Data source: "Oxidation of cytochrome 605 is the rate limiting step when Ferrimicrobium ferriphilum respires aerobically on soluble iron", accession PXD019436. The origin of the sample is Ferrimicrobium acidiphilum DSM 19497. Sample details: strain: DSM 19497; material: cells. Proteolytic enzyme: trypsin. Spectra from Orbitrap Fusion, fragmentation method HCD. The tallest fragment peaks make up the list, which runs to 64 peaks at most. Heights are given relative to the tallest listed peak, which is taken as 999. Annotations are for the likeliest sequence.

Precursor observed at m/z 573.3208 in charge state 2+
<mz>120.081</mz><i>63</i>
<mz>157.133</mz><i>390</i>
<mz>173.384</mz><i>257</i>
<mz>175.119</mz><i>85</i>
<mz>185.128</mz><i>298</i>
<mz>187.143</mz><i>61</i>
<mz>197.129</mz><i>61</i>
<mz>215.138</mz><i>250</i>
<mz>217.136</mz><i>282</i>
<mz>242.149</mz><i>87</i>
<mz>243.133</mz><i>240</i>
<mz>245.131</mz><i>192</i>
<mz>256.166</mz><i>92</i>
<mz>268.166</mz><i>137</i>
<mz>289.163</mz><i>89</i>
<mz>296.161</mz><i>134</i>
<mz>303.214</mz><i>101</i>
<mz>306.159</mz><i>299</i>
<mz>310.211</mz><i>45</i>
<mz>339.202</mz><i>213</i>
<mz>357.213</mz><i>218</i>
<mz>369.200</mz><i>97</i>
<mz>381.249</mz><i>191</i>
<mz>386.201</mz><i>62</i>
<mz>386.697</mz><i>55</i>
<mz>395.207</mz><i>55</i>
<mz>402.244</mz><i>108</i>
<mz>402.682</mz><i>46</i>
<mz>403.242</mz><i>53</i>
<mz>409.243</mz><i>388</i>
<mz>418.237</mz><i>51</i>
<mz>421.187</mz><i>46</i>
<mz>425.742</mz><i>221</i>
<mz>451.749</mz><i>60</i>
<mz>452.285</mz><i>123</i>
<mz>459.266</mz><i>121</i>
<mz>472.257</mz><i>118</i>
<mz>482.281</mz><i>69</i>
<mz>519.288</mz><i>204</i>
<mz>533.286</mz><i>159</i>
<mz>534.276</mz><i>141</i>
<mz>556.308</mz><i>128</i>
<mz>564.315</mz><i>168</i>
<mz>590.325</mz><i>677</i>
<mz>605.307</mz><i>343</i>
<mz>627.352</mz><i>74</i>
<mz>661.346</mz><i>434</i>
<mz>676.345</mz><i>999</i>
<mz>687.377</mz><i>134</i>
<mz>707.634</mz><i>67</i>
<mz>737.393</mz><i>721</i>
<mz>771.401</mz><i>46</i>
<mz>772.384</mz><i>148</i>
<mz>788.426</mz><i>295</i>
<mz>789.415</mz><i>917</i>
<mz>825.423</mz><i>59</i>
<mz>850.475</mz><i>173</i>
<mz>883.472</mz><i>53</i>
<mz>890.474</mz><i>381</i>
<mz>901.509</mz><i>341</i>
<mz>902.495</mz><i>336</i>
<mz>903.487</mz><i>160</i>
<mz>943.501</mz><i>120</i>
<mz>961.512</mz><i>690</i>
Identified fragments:
y1 +R: 175.119
y2 +M: 306.159
y3 +D: 421.187
y4 +I: 534.276
y5 +A: 605.307
y6 +A: 676.345
y8 +TI: 890.474
y9 +A: 961.512
b2 +AI: 185.128
b3 +A: 256.166
b4 +T: 357.213
y9-H2O: 943.501
y9-H2O^2: 472.257
b4-H2O: 339.202
b5-H2O: 452.285
a2: 157.133
prec-H2O^2: 564.315
internal TI-CO: 187.143
internal TI-H2O: 197.129
internal TI: 215.138
Proposed peptide: AIATIAAIDMR (0.99)
Precursor error: -0.3 ppm
Share of listed intensity explained: 38%
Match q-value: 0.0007
Measured neutral mass: 1144.627 Da
Stretches of unproven order: A1-I2
Probable second peptide in the scan: MLLTIDGQVR [z=2] - b2 245.131, y3 402.244, b4 459.266, b6 687.377, y7 788.426, y8 901.509